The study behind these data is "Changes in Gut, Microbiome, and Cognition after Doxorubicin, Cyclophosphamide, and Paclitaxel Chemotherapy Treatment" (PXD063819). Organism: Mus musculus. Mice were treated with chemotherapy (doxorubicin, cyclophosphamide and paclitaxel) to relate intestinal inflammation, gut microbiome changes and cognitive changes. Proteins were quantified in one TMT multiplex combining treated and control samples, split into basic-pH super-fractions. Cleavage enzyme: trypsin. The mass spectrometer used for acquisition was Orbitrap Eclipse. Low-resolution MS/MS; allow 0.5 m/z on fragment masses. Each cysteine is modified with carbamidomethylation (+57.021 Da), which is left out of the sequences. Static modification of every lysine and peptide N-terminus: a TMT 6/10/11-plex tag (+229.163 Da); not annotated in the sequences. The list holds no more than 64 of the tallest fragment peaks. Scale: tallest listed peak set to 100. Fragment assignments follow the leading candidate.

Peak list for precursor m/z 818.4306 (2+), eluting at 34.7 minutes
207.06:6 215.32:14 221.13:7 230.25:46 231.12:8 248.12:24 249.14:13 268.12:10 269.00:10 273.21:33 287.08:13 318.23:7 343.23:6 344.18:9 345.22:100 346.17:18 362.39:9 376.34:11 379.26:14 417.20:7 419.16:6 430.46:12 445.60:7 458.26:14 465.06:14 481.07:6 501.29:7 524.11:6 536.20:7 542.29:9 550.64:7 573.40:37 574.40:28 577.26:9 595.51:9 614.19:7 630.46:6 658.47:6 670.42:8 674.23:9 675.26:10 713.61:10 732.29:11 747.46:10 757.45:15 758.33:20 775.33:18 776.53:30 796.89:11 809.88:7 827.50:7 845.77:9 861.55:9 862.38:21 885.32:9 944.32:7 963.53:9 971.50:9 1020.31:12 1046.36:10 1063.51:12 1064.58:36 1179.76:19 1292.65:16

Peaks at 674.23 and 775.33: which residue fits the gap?
Here the gap is 101.10, a match for threonine (T) with its residue mass of 101.05.

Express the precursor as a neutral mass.
1634.847 Da [(m/z − 1.00728) × 2].

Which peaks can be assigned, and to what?
379.26 = y3 | 861.55 = y8 | 1063.51 = y10 | 345.22 = b1 | 458.26 = b2 | 573.40 = b3 | 674.23 = b4 | 775.33 = b5 | 971.50 = b7 | 577.26 = y5-NH3 | 757.45 = b5-H2O | 747.46 = a5 or y7-NH3

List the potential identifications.
* DIDTTPVANTFGR [almost certain]

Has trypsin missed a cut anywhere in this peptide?
No missed cleavages.

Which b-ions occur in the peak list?
b1, b2, b3, b4, b5 and b7.

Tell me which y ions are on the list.
y3, y8 and y10.